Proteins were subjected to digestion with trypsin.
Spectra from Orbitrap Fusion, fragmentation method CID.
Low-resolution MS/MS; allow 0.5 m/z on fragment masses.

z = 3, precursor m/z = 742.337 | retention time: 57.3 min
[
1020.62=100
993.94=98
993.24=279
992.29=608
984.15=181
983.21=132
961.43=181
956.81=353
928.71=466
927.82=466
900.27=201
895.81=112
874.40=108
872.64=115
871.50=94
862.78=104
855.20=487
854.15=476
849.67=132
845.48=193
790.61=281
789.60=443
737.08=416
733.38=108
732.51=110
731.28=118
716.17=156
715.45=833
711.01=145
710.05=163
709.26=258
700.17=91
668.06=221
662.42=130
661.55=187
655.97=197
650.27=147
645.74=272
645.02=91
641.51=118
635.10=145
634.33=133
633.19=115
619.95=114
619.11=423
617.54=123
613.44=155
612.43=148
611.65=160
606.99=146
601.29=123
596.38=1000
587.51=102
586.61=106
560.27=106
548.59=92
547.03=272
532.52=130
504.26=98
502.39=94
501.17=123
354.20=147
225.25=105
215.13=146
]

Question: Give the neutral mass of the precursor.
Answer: 2223.989 Da, obtained as 3 × (m/z − 1.00728).

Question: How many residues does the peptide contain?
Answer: It contains 18 residues.

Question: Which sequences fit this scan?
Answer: ELEM(ox)ENELEMSNQEIKDK [near certain]

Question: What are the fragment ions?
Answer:
874.40	y7
961.43	y8
547.03	y9^2
611.65	y10^2
668.06	y11^2
789.60	y13^2
854.15	y14^2
927.82	y15^2
619.11	y15^3
992.29	y16^2
354.20	b3-H2O
501.17	b4-H2O
215.13	a2

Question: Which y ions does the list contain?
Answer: y7, y8, y9, y10, y11, y13, y14, y15 and y16.

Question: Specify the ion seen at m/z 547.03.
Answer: The ion observed at m/z 547.03 is y9^2. It represents the last 9 residues (MSNQEIKDK), charge 2+.